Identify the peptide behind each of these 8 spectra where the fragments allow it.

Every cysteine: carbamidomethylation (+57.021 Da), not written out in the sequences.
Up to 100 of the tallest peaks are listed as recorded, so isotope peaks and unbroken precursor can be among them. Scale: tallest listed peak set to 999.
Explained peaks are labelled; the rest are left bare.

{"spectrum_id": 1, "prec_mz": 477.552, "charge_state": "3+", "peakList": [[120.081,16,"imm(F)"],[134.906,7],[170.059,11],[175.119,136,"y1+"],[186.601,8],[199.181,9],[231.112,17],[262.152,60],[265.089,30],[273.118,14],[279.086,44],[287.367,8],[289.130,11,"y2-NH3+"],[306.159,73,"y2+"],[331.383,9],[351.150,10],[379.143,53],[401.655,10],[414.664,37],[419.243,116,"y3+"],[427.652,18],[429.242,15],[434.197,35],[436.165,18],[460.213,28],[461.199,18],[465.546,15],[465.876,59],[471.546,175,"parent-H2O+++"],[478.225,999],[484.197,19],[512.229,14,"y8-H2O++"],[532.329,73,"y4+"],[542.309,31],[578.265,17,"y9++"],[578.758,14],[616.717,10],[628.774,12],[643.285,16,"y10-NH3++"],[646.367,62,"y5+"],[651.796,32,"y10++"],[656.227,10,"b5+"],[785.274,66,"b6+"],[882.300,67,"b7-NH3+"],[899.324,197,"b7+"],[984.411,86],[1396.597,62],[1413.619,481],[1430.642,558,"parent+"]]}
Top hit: QFNEVENIIMR, carrying a calcium ion in place of two protons (+37.947 Da) at an undetermined site 90%
Taxon: Trichoplusia ni

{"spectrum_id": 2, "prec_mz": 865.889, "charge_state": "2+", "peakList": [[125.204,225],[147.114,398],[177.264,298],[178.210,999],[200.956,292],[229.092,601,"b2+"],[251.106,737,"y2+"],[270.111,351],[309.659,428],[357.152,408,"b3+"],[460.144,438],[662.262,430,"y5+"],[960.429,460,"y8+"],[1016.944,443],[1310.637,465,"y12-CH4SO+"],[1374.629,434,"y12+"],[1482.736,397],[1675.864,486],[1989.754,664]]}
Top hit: NNQSDIVNAIM[+15.9949]ELTM, carrying a sodium ion in place of a proton (+21.982 Da) at an undetermined site 40%; else other 60%

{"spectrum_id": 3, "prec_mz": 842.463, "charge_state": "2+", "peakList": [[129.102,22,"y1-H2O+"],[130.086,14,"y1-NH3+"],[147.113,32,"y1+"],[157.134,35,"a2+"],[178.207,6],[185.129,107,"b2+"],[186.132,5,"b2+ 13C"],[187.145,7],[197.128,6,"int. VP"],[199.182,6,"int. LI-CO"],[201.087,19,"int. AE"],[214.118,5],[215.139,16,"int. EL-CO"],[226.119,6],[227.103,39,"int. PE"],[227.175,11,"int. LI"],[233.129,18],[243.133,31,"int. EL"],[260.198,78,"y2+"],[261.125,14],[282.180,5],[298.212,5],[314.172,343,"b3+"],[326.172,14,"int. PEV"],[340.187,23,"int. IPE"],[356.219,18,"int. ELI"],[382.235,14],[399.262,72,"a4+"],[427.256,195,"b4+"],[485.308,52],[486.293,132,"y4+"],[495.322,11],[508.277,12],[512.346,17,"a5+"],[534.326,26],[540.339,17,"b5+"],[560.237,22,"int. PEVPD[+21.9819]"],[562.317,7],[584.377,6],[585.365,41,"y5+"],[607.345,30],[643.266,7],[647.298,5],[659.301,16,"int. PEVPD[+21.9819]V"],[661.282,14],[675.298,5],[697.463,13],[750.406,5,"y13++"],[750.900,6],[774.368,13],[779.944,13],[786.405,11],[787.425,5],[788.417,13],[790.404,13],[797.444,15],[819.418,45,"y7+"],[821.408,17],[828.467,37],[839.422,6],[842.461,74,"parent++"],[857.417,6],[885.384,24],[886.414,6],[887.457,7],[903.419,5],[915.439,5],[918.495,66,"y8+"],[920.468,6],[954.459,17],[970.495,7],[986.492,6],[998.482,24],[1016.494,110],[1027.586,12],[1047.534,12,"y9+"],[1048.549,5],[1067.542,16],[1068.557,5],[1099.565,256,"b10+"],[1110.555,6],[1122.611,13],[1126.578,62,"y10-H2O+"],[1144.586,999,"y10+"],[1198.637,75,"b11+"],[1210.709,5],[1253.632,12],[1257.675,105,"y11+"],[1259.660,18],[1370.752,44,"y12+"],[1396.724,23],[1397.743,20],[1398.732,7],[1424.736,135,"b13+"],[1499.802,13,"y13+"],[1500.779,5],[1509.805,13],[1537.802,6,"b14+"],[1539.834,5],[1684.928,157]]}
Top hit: LAELIPEVPDVPELK with a sodium ion in place of a proton (+21.982 Da); the site is not settled 90%

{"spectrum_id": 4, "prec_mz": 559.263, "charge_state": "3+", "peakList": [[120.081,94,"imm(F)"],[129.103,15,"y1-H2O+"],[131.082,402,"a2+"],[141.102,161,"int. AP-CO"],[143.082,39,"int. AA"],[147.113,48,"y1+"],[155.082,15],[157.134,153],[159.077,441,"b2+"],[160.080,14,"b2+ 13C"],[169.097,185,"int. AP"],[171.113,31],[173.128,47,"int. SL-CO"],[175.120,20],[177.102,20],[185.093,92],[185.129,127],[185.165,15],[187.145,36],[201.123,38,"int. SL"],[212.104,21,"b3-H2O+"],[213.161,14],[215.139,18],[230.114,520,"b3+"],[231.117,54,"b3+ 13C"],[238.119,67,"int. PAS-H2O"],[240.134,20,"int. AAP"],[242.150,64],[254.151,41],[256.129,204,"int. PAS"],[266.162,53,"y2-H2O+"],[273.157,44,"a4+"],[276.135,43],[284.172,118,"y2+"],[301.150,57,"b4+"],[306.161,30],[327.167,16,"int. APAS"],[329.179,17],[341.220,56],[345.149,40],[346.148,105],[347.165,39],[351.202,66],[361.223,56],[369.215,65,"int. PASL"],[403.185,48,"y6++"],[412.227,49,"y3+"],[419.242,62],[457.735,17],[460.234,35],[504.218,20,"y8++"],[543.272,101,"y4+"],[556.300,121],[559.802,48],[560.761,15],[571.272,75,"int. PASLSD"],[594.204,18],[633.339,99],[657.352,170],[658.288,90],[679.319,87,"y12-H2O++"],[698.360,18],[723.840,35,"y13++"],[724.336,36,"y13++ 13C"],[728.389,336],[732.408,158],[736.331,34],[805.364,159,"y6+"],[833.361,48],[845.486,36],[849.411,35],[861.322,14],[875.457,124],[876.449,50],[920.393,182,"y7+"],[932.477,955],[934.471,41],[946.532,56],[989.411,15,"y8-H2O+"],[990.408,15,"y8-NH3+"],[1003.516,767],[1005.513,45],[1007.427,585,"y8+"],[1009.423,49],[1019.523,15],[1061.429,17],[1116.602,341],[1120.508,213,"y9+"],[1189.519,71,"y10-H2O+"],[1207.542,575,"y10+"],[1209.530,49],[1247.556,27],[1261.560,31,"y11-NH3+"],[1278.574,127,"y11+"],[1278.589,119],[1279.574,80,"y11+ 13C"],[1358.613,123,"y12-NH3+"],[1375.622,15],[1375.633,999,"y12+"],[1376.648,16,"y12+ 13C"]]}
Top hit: SAAAPASLSDFDMQHK 99%
PTMs: none
Matched intensity: 55%
Cleavages seen: 13 of 15
Taxon: Trichoplusia ni

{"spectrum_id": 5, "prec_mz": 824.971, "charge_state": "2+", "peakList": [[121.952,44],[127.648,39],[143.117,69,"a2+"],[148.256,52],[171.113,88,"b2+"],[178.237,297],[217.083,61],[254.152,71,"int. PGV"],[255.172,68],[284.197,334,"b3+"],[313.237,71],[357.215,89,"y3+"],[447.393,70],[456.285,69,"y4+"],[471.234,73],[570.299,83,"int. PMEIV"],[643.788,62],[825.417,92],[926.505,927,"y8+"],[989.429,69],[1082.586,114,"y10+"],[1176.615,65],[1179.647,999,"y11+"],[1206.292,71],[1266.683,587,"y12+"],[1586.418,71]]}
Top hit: IGIVSPGVPMEIVLN[-17.0265]K 75%; else other 25%

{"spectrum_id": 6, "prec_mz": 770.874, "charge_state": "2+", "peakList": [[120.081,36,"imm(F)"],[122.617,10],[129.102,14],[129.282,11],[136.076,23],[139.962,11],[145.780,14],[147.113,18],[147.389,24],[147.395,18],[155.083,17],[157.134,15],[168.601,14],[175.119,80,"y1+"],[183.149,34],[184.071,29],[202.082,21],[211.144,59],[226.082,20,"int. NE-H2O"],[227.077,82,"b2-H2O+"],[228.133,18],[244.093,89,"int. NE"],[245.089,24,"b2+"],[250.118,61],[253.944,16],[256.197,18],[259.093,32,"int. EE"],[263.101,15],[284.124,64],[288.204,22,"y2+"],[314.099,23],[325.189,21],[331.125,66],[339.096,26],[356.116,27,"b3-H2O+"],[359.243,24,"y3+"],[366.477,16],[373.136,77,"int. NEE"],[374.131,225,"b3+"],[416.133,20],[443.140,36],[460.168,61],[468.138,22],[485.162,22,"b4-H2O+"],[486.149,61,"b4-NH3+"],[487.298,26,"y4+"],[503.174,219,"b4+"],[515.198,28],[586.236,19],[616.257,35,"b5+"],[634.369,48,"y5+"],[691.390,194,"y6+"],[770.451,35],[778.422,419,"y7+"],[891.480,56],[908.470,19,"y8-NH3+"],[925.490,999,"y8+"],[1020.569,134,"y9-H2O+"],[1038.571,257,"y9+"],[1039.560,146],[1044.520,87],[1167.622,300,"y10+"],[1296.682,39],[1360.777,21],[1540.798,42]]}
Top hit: [+43.0058]-SNEEIFSGFQALR 85%; else other 15%
PTMs: carbamylation on the N-terminus
Matched intensity: 73%
Cleavages seen: 11 of 12
Taxon: Trichoplusia ni

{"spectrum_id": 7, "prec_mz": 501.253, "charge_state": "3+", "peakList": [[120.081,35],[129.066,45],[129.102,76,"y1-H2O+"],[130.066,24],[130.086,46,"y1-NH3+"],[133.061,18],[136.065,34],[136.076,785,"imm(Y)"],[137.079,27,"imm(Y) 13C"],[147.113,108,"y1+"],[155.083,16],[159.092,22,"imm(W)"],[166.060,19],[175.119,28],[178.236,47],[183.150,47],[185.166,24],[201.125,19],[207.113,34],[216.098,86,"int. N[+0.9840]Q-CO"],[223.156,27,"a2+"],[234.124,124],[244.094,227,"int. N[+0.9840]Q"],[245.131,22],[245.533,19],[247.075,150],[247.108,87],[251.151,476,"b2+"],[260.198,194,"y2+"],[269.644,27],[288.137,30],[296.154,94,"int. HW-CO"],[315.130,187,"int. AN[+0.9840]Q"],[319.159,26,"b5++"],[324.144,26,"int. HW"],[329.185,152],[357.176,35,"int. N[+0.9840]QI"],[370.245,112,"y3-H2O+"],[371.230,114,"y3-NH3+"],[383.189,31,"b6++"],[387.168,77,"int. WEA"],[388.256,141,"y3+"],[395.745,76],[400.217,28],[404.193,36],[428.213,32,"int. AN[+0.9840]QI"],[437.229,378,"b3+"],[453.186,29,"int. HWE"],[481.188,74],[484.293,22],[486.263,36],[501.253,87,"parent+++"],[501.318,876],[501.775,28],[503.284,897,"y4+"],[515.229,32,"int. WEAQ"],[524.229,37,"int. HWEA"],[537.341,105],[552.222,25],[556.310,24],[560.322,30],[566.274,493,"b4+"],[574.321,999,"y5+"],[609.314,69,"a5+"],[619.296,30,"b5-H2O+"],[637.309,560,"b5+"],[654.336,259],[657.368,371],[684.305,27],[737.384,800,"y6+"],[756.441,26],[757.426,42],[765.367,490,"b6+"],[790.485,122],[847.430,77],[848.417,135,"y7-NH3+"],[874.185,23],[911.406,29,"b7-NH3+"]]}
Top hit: LHWEAQYAN[+0.9840]QIK 99%
PTMs: deamidation on N9
Matched intensity: 71%
Cleavages seen: 10 of 11
Taxon: Trichoplusia ni

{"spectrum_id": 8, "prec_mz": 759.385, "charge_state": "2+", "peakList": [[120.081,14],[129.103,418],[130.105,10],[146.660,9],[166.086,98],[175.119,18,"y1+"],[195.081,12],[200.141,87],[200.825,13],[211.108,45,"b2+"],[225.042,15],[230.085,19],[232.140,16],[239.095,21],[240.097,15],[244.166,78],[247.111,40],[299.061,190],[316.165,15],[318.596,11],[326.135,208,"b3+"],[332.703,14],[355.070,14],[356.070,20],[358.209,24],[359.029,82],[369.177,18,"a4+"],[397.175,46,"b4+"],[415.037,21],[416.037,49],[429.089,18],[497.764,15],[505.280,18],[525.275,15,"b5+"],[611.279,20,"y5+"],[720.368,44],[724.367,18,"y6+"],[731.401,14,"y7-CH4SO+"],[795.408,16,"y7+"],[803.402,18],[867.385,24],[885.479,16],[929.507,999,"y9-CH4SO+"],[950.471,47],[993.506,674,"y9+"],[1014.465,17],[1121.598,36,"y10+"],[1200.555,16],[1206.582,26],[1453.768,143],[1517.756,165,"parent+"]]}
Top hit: LN[-17.0265]DAKPTAITSTM[+15.9949]R 75%; else other 25%

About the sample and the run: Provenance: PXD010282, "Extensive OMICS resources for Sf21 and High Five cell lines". Species in the dataset: Spodoptera frugiperda and Trichoplusia ni. Proteolysis was carried out with trypsin. Charge deconvolution was applied to those fragments whose charge was readable.